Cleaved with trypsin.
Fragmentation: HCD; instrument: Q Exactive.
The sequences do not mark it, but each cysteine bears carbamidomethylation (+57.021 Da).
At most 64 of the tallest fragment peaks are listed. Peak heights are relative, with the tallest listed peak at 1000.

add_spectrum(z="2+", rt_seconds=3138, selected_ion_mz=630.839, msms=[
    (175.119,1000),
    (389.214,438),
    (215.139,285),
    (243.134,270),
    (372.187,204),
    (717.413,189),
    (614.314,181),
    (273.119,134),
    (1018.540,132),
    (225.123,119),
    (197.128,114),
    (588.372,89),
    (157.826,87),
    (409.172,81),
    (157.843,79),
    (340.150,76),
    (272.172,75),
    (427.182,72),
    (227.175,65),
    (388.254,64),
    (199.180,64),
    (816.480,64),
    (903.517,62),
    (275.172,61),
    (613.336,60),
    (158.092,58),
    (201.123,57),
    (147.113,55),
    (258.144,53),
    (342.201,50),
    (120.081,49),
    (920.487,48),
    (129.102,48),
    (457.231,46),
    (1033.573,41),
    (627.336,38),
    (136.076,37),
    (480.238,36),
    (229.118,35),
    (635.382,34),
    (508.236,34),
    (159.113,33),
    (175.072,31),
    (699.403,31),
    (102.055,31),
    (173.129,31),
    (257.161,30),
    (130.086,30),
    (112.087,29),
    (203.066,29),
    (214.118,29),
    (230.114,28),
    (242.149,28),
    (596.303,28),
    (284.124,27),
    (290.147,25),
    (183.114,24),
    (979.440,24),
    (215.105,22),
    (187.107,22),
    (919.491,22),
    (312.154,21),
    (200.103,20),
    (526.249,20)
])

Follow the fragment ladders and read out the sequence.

The precursor's neutral mass is 1259.663 Da, given m/z 630.839 and charge 2+.

y ions read from the C-terminal end; the starting point is water plus a proton (19.018):
y1 147.113: +128.095 = K
y2 275.172: +128.059 = Q
y3 388.254: +113.082 = L/I
y5 588.372: +200.118 = a gap that could be L/I + S, or T + V
y6 717.413: +129.041 = E
y7 816.480: +99.067 = V
y8 903.517: +87.037 = S
y9 1018.540: +115.023 = D
Delta mass, final y ion to intact peptide (MH+): 242.13 = a gap that could be E + L/I, or K + N

Combined: <242.13>DSVE<200.118>LQK. These steps give only the mass of each gap. Each L may be isoleucine.

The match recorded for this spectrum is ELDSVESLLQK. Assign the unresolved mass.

EL weighs 242.127, for the gap of 242.13.
SL weighs 200.116, for the gap of 200.118.
The peptide's calculated mass is 1259.661 Da.

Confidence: 0.99
Peaks accounted for:
a2: 215.14
b2: 243.13
y6: 717.41
y9: 1018.54
b2-H2O: 225.12
y5: 588.37
b3-H2O: 340.15
b4-H2O: 427.18
y3: 388.25
y7: 816.48
y8: 903.52
y2: 275.17
y1: 147.11
y2-NH3: 258.14
y1-H2O: 129.10
y6-H2O: 699.40
a1: 102.06
y2-H2O: 257.16
y1-NH3: 130.09
b5-H2O: 526.25